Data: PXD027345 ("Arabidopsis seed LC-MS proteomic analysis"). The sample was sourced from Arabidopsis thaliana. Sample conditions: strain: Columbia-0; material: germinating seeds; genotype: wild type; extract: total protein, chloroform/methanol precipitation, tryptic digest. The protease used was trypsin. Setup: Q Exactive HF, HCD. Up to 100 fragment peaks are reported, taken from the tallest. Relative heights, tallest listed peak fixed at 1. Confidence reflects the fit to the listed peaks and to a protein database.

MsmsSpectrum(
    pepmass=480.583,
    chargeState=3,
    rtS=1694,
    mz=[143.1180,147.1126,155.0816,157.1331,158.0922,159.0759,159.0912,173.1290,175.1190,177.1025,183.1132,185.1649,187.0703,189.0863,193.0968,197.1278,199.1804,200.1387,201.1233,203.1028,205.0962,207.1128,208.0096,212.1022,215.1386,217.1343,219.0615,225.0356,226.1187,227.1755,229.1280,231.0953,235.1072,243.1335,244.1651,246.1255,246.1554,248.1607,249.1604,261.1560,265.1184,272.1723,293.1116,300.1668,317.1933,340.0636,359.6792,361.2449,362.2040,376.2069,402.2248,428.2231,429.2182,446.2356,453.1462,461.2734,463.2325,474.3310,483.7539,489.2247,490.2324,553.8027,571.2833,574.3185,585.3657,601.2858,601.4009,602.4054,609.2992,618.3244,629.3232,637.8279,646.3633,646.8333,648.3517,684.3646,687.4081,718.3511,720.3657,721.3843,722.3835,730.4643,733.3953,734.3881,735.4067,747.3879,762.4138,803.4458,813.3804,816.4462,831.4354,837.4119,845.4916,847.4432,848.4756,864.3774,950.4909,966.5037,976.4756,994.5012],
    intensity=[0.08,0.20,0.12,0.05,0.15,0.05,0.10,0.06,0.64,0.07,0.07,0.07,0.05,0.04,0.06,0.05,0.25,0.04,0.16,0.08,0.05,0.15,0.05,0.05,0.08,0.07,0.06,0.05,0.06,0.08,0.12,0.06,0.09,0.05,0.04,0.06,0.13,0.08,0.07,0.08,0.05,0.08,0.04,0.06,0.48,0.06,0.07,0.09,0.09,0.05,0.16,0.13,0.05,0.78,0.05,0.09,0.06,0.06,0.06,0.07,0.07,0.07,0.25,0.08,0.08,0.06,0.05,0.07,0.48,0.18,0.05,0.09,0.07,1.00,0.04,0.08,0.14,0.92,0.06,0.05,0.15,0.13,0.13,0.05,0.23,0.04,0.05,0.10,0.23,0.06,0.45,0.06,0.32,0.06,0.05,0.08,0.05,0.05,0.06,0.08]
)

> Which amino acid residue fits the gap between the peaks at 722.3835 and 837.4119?
The gap amounts to 115.0284; the matching residue is aspartate (D) at residue mass 115.0269.

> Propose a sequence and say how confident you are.
1) FGERLDLYEAAR [confident, 99%]

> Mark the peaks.
175.1190 (y1+ +R); 246.1554 (y2+ +A); 317.1933 (y3+ +A); 446.2356 (y4+ +E); 609.2992 (y5+ +Y); 722.3835 (y6+ +L); 837.4119 (y7+ +D); 950.4909 (y8+ +L); 553.8027 (y9++ +R); 618.3244 (y10++ +E); 646.8333 (y11++ +G); 205.0962 (b2+ +FG); 718.3511 (b6+); 359.6792 (b6++); 831.4354 (b7+ +L); 994.5012 (b8+ +Y); 158.0922 (y1-NH3+); 229.1280 (y2-NH3+); 300.1668 (y3-NH3+); 428.2231 (y4-H2O+); 637.8279 (y11-H2O++); 177.1025 (a2+); 803.4458 (a7+); 966.5037 (a8+); 720.3657 (p++); 159.0759 (int. GE-CO); 187.0703 (int. GE); 265.1184 (int. YE-CO); 293.1116 (int. YE)

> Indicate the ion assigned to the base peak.
You are looking at y11++ at m/z 646.8333, which corresponds to the last 11 residues (GERLDLYEAAR), charge 2+.